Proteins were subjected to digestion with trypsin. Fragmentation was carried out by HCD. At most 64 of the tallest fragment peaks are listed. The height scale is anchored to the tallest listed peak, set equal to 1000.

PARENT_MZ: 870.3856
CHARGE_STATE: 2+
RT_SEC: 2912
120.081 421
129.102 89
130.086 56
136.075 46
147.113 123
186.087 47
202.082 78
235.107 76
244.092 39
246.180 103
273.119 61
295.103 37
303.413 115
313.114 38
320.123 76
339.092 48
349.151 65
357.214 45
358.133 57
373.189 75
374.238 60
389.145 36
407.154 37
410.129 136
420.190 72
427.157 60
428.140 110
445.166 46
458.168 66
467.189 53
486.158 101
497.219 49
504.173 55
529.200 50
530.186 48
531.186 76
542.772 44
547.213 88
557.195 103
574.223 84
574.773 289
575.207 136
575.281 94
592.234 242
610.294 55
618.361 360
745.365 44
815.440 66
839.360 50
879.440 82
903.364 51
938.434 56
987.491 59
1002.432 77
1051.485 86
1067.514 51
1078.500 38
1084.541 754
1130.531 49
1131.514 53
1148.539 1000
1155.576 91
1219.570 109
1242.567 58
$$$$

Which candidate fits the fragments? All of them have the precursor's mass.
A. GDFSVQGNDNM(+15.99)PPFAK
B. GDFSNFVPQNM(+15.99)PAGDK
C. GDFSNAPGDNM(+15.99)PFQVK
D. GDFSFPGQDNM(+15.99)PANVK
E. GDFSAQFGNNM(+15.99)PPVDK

C, i.e. GDFSNAPGDNM(+15.99)PFQVK. How many b and y ions does each candidate match? 3 for A, 5 for B, 13 for C, 4 for D and 3 for E.

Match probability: 99%
What each peak is: 147.113 [y1] | 246.180 [y2] | 374.238 [y3] | 618.361 [y5] | 879.440 [y7] | 1051.485 [y9] | 1148.539 [y10] | 574.773 [y10²⁺] | 1219.570 [y11] | 610.294 [y11²⁺] | 320.123 [b3] | 407.154 [b4] | 592.234 [b6] | 129.102 [y1-H2O] | 130.086 [y1-NH3] | 357.214 [y3-NH3] | 815.440 [y7-CH4SO] | 987.491 [y9-CH4SO] | 1084.541 [y10-CH4SO] | 1130.531 [y10-H2O] | 1131.514 [y10-NH3] | 542.772 [y10-CH4SO²⁺] | 1155.576 [y11-CH4SO] | 389.145 [b4-H2O] | 504.173 [b5-NH3] | 574.223 [b6-H2O] | 575.207 [b6-NH3] | 186.087 [internal NA] | 202.082 [internal SN] | 235.107 [internal FS] | 273.119 [internal SNA] | 349.151 [internal FSN] | 373.189 [internal PFQ] | 420.190 [internal FSNA] | 531.186 [internal PGDNM(+15.99)] | 120.081 [immonium F]